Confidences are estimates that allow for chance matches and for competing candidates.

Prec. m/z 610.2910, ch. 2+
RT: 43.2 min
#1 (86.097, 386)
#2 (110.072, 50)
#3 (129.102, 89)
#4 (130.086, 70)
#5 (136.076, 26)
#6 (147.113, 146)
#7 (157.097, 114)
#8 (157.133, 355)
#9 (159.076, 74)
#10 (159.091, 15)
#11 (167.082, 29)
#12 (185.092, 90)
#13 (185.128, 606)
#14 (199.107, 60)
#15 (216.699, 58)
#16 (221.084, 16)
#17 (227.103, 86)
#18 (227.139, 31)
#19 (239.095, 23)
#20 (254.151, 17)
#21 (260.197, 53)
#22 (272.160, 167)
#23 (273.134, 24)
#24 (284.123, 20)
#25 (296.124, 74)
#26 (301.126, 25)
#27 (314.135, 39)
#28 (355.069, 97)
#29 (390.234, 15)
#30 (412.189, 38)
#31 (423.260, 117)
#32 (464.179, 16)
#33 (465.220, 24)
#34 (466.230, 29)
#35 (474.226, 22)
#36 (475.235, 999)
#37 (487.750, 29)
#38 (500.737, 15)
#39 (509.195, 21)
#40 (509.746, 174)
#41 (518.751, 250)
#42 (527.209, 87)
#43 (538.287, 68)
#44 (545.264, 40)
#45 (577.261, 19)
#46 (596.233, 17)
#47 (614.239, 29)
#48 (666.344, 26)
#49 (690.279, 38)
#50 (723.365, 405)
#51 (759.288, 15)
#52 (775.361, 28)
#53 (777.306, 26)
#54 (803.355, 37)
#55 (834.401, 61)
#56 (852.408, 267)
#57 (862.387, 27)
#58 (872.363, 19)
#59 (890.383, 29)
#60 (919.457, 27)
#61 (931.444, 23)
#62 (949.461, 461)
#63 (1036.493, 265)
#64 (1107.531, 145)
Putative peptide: HYWEVDVSGK
Conf.: probable
Alternative assignments: none in contention
PTMs: none
Calculated monoisotopic mass: 1218.5669 Da
Backbone bonds with an ion: 4 of 9
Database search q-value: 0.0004
Neutral mass: 1218.567 Da
Order taken from the database: H1-Y2, W3-D6, S8-G9
Peak assignments: 147.11: y1, 390.23: y4, 919.46: y8, 301.13: b2, 465.22: b7(2+), 129.10: y1-H2O, 130.09: y1-NH3, 273.13: a2, 110.07: imm. H, 136.08: imm. Y, 159.09: imm. W
Likely co-fragmented peptide: IASPEGQDYLK (2+, m/z 610.81): 185.13: b2, 260.20: y2, 272.16: b3, 423.26: y3, 538.29: y4, 666.34: y5, 723.37: y6, 852.41: y7, 949.46: y8, 1036.49: y9, 1107.53: y10

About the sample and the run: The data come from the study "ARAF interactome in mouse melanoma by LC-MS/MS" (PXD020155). The sample originates from Mus musculus. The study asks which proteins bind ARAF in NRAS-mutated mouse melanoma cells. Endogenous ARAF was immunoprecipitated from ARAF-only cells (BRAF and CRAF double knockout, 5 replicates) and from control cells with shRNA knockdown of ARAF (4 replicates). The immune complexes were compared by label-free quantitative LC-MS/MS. Sample conditions: strain: NRAS-mutated mouse melanoma cells; material: cultured melanoma cells; medium: HAM F-12 with 10% fetal bovine serum; extract: anti-ARAF immunoprecipitation, on-bead tryptic digest. Peptides were generated by digestion with trypsin. Fragmentation: HCD; instrument: Q Exactive HF-X.